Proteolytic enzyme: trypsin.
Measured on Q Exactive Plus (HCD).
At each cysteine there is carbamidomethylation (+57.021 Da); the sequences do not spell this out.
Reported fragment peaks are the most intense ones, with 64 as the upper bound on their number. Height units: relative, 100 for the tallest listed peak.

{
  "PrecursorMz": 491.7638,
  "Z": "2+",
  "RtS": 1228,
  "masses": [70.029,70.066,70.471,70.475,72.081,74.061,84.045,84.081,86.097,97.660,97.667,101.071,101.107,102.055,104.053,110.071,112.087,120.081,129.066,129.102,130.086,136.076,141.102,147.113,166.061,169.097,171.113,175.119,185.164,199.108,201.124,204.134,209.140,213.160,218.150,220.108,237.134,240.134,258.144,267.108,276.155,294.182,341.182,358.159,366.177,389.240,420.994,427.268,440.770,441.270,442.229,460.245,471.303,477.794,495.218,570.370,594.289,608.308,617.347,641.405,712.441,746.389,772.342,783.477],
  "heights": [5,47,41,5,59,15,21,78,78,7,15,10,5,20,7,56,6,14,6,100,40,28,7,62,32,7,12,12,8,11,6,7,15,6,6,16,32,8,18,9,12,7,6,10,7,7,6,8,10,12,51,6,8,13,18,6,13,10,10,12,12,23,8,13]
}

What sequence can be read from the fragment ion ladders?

With m/z 491.7638 and charge 2+, the precursor has a neutral mass of 981.513 Da.

y series read C-terminus first; origin at water plus a proton (19.018):
y1 147.113: +128.095 = K
y2 276.155: +129.042 = E
y3 389.240: +113.085 = L/I
y5 617.347: +228.107 = a gap that could be D + L/I, or E + V, or M + P
y6 746.389: +129.042 = E
Interval from the last y ion to the full peptide (MH+): 236.13 = a gap that could be H + V

From a start of one proton (1.007), the b ions read from the N-terminal end:
b2 237.134: +236.127 = a gap that could be H + V
b3 366.177: +129.043 = E
b4 495.218: +129.041 = E
b5 594.289: +99.071 = V
From: last b ion; to: whole peptide (MH+ - H2O); difference: 370.22 = an unresolved gap

Partial sequence: [236.127]EEVLEK. Leu and Ile weigh the same, so both are written L.

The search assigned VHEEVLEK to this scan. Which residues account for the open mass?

236.127: VH, 236.127 by calculation
Calculated mass 981.513 Da; observed 981.513 Da.

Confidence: high, 99%
Assignments: 129.102 = y1-H2O, 84.081 = imm K-NH3, 86.097 = imm L/I, 147.113 = y1, 72.081 = imm V, 110.071 = imm H, 442.229 = y7(2+), 130.086 = y1-NH3, 237.134 = b2, 746.389 = y6, 84.045 = imm E-H2O, 102.055 = imm E, 495.218 = b4, 258.144 = y2-H2O, 209.140 = a2, 594.289 = b5, 276.155 = y2, 617.347 = y5, 358.159 = int(EEV), 267.108 = int(HE), 185.164 = int(VL-CO), 389.240 = y3, 366.177 = b3, 213.160 = int(VL), 101.107 = imm K